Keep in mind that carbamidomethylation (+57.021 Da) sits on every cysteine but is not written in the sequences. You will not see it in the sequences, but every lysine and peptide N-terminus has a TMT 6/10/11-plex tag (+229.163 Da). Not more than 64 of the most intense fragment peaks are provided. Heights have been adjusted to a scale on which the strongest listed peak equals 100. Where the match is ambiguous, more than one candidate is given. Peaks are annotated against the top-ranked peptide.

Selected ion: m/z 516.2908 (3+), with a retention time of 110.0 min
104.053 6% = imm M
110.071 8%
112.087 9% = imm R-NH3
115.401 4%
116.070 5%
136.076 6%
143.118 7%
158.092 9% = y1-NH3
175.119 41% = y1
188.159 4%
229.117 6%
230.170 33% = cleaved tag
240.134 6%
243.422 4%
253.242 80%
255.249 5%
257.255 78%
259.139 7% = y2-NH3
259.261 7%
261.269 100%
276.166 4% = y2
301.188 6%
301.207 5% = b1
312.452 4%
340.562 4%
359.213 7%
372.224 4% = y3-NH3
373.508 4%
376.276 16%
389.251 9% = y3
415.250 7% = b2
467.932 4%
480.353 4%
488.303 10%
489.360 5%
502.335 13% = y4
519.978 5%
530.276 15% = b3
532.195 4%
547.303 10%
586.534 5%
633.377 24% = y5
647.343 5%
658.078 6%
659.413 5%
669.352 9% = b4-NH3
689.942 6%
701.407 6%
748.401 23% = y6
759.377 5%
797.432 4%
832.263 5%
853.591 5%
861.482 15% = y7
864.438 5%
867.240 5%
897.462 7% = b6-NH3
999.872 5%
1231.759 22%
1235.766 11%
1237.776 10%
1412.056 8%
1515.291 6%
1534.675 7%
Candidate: ANDRLDMLLTR (99%)
Molecular formula: C62[13C]4H116N19[15N]O20S; Intensity explained: 31%; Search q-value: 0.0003; Observed mass: 1545.851 Da; Residues the ladder does not order: none

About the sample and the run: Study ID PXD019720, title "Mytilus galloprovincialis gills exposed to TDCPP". Material from Mytilus galloprovincialis was analysed. Sample details: run type: fraction series; material: gills; mixed conditions: control, solvent control (acetone) and TDCPP 10 µg/L at 7 and 28 days; extract: high pH reversed-phase peptide fraction; fraction: fraction 5. Peptides were generated by digestion with trypsin. For these measurements the instrument was LTQ Orbitrap Elite.